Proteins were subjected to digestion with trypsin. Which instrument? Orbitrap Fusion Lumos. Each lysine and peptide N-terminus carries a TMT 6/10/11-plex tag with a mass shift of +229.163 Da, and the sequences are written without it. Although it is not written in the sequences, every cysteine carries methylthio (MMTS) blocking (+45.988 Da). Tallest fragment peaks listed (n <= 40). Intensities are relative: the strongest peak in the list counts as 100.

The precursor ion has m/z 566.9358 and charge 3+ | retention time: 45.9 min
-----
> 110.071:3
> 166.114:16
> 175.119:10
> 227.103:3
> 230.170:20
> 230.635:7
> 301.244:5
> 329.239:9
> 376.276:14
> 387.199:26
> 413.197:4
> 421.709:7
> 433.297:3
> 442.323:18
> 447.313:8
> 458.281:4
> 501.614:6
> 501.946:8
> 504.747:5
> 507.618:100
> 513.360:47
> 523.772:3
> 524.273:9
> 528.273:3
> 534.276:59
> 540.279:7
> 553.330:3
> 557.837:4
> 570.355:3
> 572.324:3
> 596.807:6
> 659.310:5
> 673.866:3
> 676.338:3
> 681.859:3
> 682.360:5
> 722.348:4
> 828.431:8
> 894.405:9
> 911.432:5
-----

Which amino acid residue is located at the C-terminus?
Arginine, i.e. R.

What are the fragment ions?
175.119 is y1+; 166.114 is y2++; 230.635 is y3++; 676.338 is y5+; 387.199 is y6++; 329.239 is b1+; 442.323 is b2+; 513.360 is b3+; 659.310 is y5-NH3+; 421.709 is y7-H3PO4++; 828.431 is b6-H3PO4+; 301.244 is a1+; 534.276 is precursor-H3PO4+++; 230.170 is intact tag

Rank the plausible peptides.
VLAPCS(ph)PSEERR (prob. 99%)

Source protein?
Kinase (Itpkb, B2RXC2), residues 195 to 206.

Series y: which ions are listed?
y1, y2, y3, y5 and y6.

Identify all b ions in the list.
b1, b2 and b3.

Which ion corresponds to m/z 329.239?
m/z 329.239 represents b1+, namely the first residue (V), charge 1+.